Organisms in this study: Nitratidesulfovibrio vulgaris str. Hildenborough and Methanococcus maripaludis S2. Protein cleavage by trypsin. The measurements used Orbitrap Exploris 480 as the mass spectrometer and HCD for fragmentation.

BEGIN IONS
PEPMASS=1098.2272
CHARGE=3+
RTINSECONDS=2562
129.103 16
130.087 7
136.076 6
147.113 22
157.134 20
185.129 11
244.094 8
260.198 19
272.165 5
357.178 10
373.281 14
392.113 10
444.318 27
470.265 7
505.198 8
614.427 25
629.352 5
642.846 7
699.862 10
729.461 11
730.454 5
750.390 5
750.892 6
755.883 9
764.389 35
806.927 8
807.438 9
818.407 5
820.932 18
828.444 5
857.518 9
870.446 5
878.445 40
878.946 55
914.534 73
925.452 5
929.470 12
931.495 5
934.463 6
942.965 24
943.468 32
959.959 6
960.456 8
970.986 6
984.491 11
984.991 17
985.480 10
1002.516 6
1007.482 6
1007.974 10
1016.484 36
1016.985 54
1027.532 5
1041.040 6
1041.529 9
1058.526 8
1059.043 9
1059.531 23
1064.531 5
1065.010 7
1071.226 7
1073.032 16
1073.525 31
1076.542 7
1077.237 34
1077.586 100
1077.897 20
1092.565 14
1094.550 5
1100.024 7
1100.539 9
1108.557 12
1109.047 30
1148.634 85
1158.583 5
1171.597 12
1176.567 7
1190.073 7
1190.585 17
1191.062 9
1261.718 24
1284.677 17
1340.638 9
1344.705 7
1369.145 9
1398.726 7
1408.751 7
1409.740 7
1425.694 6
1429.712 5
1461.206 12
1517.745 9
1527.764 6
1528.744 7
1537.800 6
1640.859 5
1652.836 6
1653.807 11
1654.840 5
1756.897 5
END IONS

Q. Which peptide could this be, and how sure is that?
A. ALSEEKRDELLNEIDEM(ox)IAYGQDGIALIK
ID confidence: high, 99%

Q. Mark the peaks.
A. y1-18 at 129.103, y1-17 at 130.087, imm(Y) at 136.076, y1 at 147.113, a2 at 157.134, b2 at 185.129, int. NE at 244.094, y2 at 260.198, b3 at 272.165, int. LNE at 357.178, y3 at 373.281, int. DEM(ox) at 392.113, y4 at 444.318, int. ELLN at 470.265, int. IDEM(ox) at 505.198, y6 at 614.427, b11^2 at 642.846, b12^2 at 699.862, y7 at 729.461, b13-17^2 at 755.883, b13^2 at 764.389, y15-17^2 at 818.407, b14^2 at 820.932, y8 at 857.518, b15^2 at 878.445, b15^2 isotope at 878.946, y9 at 914.534, b8 at 929.470, b16-17^2 at 934.463, b16^2 at 942.965, b16^2 isotope at 943.468, b17-18^2 at 1007.482, b17-17^2 at 1007.974, b17^2 at 1016.484, b17^2 isotope at 1016.985, b9 at 1058.526, b18^2 at 1073.032, b18^2 isotope at 1073.525, y10 at 1077.586, prec-17^3 at 1092.565, b19-17^2 at 1100.024, b19^2 at 1108.557, y11 at 1148.634, b10 at 1171.597, b20^2 at 1190.073, b20^2 isotope at 1190.585, y12 at 1261.718, b11 at 1284.677, b12 at 1398.726, y13 at 1408.751, b13 at 1527.764, y14 at 1537.800, b14 at 1640.859, y15 at 1652.836

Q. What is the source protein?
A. F420-non-reducing hydrogenase subunit alpha (vhuA, Q6LWL5, Methanococcus maripaludis), residues 175 to 203.

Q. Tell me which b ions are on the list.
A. b2, b3, b8, b9, b10, b11, b12, b13, b14, b15, b16, b17, b18, b19 and b20.

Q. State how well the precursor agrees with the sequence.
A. Theory gives m/z 1098.2254; the error is then +1.6 ppm.